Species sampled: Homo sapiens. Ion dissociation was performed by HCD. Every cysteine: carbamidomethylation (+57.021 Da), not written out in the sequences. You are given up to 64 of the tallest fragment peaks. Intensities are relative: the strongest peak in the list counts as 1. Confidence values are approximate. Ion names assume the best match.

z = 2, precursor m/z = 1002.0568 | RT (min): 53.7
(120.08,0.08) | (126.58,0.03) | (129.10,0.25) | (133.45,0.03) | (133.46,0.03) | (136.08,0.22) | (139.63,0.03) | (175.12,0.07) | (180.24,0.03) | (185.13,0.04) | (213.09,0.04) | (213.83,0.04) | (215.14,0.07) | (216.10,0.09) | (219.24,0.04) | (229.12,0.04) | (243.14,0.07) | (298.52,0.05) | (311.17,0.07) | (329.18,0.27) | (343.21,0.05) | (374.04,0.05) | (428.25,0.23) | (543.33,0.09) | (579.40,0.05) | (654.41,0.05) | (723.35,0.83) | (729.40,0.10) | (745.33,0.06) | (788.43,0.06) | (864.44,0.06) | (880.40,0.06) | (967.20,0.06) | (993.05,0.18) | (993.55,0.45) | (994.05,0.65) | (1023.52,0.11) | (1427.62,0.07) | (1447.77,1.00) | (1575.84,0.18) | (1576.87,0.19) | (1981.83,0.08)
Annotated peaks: 175.12 = y1; 343.21 = y3; 543.33 = y5; 729.40 = y7; 1023.52 = y9; 1447.77 = y13; 1575.84 = y14; 788.43 = y14 2+; 216.10 = b2; 329.18 = b3; 428.25 = b4; 311.17 = b3-H2O; 993.05 = precursor-H2O 2+; 993.55 = precursor-NH3 2+; 213.09 = PD internal; 229.12 = DI internal; 120.08 = imm(F); 994.05 = precursor-NH3 2+ isotope
Best hit: QSLVKPDIVFFGESLPAR
How sure: 99%
PTMs: none
Molecular formula: C93H147N23O26
Precursor error: +5.1 ppm
Share of listed intensity explained: 60%
Cleavages seen: 9 of 17
Source protein: NAD-dependent protein deacetylase sirtuin-2 (SIRT2, Q8IXJ6)
Protein positions: 225-242
Precursor neutral mass: 2002.099 Da